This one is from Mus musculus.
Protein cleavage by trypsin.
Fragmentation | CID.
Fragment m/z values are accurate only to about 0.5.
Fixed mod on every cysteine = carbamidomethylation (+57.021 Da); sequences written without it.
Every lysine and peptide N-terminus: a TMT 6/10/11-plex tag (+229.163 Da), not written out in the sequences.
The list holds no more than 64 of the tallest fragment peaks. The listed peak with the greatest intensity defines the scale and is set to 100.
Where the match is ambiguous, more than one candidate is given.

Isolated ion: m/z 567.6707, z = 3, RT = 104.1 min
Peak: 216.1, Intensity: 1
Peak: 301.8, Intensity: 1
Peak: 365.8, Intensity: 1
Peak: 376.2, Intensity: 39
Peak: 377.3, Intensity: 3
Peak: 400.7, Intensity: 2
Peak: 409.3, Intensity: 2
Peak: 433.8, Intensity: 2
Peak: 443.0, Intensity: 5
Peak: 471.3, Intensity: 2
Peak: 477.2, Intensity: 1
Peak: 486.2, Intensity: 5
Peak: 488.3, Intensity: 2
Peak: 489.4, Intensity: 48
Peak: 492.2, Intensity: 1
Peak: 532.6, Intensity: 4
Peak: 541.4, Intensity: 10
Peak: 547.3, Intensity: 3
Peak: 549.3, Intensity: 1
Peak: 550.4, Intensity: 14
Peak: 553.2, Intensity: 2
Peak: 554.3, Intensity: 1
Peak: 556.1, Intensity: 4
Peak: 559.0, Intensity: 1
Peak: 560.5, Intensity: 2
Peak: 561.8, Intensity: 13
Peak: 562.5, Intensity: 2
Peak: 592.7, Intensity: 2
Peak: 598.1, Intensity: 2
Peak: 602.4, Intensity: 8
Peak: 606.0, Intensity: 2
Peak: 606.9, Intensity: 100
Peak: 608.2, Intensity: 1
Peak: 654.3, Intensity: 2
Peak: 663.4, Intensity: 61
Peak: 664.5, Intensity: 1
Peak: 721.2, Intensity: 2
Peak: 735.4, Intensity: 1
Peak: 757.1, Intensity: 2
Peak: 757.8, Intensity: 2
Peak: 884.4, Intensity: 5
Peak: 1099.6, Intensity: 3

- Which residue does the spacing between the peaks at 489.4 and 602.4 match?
  The separation is 113.0, consistent with leucine or isoleucine (L/I) at residue mass 113.1.

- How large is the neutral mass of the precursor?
  Using (m/z − 1.00728) × 3, the mass is 1699.990 Da.

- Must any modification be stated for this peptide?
  No modification to report.

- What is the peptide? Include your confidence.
  1. LNYTYSQLLK (prob. 0.99)

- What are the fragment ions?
  y1 376.2, y1 isotope 377.3, y5++ 409.3, b5-H2O++ 433.8, b5++ 443.0, b6++ 486.2, y2 489.4, y7++ or b7-H2O++ 541.4, b7++ 550.4, p-H2O+++ 561.8, y3 602.4, b8++ 606.9, b9++ 663.4, b5 884.4, b7 1099.6